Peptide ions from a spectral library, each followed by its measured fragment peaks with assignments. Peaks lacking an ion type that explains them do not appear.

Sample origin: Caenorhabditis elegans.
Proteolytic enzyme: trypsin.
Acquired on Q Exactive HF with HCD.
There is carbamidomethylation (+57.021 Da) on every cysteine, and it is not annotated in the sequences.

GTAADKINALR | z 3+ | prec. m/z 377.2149
84.081 100 K-NH3 immonium
86.097 80 L/I immonium
131.082 61 a2
141.066 31 b2-H2O
159.076 37 b2
175.119 30 y1
212.103 20 b3-H2O
226.119 25 int TAA-H2O
244.131 10 int TAA
357.734 33 y6²⁺
359.242 8 y3
415.248 17 y7²⁺
450.768 34 y8²⁺
473.283 49 y4
486.285 29 y9²⁺
586.366 46 y5
714.455 8 y6
829.491 10 y7
Estimated confidence: 0.99